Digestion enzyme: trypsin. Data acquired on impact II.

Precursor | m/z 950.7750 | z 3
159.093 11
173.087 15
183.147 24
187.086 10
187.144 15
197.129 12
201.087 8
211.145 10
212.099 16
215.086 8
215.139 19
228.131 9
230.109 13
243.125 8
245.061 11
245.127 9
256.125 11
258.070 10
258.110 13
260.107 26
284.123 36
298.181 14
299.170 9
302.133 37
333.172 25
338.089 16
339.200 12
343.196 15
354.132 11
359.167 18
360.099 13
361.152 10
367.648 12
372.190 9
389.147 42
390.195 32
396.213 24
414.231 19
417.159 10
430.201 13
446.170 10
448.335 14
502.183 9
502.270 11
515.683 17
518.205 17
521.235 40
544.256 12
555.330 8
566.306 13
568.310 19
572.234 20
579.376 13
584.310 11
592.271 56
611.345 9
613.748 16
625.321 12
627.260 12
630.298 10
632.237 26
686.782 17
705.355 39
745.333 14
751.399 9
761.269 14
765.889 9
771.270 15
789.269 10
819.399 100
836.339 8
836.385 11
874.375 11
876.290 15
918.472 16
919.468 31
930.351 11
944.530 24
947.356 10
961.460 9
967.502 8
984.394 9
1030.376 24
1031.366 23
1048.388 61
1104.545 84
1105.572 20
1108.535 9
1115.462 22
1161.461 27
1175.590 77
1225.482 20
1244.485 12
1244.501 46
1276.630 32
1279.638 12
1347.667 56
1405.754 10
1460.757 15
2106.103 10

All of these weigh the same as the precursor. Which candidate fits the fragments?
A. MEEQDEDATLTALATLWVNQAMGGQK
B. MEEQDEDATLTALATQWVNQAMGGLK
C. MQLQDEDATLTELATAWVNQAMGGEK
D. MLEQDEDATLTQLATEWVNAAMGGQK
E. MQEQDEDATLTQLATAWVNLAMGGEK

MQEQDEDATLTQLATAWVNLAMGGEK, choice E.

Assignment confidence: almost certain
Assignments:
W immonium	159.093
internal TL-CO	187.144
internal TL-H2O	197.129
internal TL	215.139
internal NL	228.131
b(2)	260.107
internal NLA	299.170
y(3)	333.172
internal LTQ	343.196
internal DED	360.099
a(3)	361.152
y(4)-H2O	372.190
b(3)	389.147
y(4)	390.195
internal TQLA	414.231
internal EDAT	417.159
y(5)	521.235
y(10)-NH3²⁺	544.256
y(6)	592.271
y(12)-NH3²⁺	630.298
b(5)	632.237
y(7)	705.355
b(6)	761.269
y(8)	819.399
b(7)	876.290
y(9)	918.472
b(8)	947.356
b(9)-H2O	1030.376
b(9)-NH3	1031.366
b(9)	1048.388
y(10)	1104.545
b(10)	1161.461
y(11)	1175.590
b(11)-H2O	1244.501
y(12)	1276.630
y(13)	1347.667
y(14)	1460.757